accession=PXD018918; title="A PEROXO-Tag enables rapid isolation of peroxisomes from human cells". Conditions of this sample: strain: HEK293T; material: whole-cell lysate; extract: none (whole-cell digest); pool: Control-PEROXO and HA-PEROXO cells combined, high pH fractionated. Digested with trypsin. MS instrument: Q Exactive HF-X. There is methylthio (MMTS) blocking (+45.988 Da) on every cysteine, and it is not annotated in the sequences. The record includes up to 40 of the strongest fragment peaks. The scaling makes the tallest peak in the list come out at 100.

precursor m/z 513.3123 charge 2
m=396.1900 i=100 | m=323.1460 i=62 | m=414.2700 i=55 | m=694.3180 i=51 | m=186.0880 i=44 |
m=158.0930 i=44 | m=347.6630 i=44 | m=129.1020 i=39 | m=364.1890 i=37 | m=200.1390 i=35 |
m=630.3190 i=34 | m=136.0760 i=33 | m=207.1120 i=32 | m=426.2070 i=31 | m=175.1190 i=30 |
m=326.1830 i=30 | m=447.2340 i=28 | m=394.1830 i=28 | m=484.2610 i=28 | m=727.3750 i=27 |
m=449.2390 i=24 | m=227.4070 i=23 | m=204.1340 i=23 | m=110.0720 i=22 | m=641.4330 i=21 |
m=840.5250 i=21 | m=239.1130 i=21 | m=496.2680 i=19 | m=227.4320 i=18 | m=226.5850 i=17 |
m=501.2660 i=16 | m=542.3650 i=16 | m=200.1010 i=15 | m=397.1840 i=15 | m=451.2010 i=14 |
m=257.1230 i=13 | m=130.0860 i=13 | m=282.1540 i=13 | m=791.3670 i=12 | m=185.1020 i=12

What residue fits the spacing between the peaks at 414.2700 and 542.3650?
Gap 128.0950: lysine (K), residue mass 128.0950.

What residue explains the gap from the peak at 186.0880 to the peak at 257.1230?
Observed difference: 71.0350. Matching residue: alanine (A). Residue mass: 71.0371.

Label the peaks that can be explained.
204.1340: y(2) +GK | 414.2700: y(4) +PL | 542.3650: y(5) +K | 641.4330: y(6) +V | 840.5250: y(8) +AQ | 186.0880: b(2) +NA | 257.1230: b(3) +A | 129.1020: y(1)-18 | 130.0860: y(1)-17 | 239.1130: b(3)-18 | 158.0930: a(2)

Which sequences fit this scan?
#1 NAAQVKPLGK - 90%

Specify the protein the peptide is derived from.
Treacle protein (TCOF1, Q13428), residues 493 to 502.

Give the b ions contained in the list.
b2 and b3.

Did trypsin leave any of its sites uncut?
None were missed.